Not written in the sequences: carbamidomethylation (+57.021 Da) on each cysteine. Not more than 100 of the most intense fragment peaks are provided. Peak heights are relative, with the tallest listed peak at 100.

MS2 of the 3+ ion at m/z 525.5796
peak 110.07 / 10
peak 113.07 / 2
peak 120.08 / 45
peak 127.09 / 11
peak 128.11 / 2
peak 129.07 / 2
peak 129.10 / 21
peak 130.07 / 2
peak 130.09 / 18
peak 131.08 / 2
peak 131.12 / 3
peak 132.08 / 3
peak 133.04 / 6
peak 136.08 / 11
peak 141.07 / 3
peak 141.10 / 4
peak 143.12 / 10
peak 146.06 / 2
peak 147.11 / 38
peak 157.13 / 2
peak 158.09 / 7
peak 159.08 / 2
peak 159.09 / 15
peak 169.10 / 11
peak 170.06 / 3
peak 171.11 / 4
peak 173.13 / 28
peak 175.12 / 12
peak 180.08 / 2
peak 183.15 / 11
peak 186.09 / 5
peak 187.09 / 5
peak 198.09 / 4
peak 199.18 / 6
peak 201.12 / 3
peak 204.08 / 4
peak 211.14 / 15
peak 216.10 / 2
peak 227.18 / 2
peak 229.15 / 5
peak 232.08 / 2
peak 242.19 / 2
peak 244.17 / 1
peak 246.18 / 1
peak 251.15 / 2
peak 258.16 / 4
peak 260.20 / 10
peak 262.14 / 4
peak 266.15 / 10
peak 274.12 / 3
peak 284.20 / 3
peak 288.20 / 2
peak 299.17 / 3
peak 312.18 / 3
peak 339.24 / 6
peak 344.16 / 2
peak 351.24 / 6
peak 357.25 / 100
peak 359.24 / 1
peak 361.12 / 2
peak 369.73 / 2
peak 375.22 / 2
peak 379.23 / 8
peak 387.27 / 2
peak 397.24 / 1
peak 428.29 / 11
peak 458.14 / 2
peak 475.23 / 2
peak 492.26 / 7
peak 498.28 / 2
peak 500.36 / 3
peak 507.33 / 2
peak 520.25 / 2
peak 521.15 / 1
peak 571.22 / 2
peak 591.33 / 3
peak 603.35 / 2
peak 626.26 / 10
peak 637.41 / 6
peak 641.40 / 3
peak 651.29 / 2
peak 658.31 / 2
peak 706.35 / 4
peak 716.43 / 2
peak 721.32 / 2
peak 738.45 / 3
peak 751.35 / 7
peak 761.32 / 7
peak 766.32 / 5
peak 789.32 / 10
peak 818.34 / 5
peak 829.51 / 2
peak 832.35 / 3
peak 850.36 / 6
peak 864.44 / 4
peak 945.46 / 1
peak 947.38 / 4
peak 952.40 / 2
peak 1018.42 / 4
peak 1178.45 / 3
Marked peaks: 110.07: imm. H, 133.04: imm. C(cam), 143.12: a2, 158.09: y1-NH3, 171.11: b2, 175.12: y1, 284.20: b3, 312.18: y2, 498.28: y4, 658.31: y5, 818.34: y6, 947.38: y7, 1018.42: y8, 1178.45: y9
Proposed sequence: GLLLCAECCSVHR (good, 90%)
PTMs: only the fixed ones; Chemical formula: C63H107N21O20S3; Share of listed intensity explained: 12%; Backbone bonds with an ion: 10 of 12; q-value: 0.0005; Order taken from the database: G1-L2, S10-V11

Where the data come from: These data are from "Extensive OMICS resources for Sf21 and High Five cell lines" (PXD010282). The study covers Spodoptera frugiperda and Trichoplusia ni. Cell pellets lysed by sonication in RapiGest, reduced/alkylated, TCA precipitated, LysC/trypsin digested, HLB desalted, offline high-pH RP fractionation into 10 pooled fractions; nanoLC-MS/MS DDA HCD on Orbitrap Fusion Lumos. The enzyme used for digestion was trypsin. Peaks come from MaxQuant's processed lists, in which most multiply charged fragments are given as 1+.